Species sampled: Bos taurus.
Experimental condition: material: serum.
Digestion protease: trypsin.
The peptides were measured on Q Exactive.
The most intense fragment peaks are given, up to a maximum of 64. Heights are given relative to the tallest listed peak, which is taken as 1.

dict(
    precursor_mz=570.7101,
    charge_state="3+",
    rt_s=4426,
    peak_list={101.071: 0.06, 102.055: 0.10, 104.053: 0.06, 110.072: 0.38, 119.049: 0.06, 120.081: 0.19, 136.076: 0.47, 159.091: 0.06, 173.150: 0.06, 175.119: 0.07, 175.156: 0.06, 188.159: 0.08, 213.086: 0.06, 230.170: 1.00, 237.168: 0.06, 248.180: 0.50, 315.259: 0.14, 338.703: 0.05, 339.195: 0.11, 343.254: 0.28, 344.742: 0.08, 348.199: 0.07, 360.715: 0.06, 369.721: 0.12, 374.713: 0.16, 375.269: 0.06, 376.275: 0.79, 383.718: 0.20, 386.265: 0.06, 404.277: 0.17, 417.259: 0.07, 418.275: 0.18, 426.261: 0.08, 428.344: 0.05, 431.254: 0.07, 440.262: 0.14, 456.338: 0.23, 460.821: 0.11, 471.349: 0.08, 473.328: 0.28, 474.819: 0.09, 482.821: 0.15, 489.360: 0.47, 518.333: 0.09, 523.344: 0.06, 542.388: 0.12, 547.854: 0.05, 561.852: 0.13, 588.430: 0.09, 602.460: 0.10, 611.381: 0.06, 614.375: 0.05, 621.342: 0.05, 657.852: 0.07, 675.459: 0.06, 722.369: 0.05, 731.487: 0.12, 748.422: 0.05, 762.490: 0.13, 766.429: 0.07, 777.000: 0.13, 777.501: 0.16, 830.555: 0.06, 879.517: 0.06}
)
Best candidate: (+229.16)-K(+229.16)TFISSVIK(+229.16) (0.99)
Mods: a TMT 6/10/11-plex tag on the N-terminus, a TMT 6/10/11-plex tag on K1 and a TMT 6/10/11-plex tag on K9
Precursor mass error: +1.5 ppm
Cleavages seen: 7 of 8
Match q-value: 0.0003
Protein's organism: Bos taurus
What each peak is: 120.081: imm. F | 230.170: whole tag | 344.742: b2²⁺ | 376.275: y1 | 418.275: b3²⁺ | 471.349: y2-H2O | 474.819: b4²⁺ | 489.360: y2 | 518.333: b5²⁺ | 561.852: b6²⁺ | 588.430: y3 | 611.381: b7²⁺ | 675.459: y4 | 762.490: y5